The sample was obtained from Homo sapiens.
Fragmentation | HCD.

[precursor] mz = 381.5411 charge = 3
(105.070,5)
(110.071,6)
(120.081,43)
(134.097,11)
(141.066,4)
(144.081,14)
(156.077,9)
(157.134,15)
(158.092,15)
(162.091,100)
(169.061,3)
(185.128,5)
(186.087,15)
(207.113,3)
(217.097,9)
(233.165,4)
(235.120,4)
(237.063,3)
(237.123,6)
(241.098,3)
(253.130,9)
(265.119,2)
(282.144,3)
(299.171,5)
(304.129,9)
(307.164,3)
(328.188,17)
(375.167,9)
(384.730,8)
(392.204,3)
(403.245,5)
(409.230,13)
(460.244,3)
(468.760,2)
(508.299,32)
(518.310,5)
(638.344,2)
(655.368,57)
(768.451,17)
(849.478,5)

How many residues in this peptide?
Length: 9 residues.

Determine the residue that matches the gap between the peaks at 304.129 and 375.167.
gap=71.038; residue=alanine (A); residue mass=71.037

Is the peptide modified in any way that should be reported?
Yes. What should be reported: acetylation on the N-terminus.

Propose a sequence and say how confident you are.
(ac)-FNALFVRPH
Match probability: 0.99

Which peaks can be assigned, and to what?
{"156.08": "y1 +H", "253.13": "y2 +P", "409.23": "y3 +R", "508.30": "y4 +V", "655.37": "y5 +F", "328.19": "y5²⁺", "768.45": "y6 +L", "384.73": "y6²⁺", "304.13": "b2 +(ac)-FN", "375.17": "b3 +A", "235.12": "y2-H2O", "392.20": "y3-NH3", "638.34": "y5-NH3", "468.76": "y8-NH3²⁺", "162.09": "a1", "157.13": "AL-CO internal", "158.09": "NA-CO internal", "185.13": "AL internal", "186.09": "NA internal", "299.17": "NAL internal", "403.25": "FVR internal", "110.07": "imm. H", "120.08": "imm. F"}

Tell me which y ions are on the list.
y1, y2, y3, y4, y5 and y6.

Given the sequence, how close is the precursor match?
Calculated m/z: 381.5417; error: -1.6 ppm.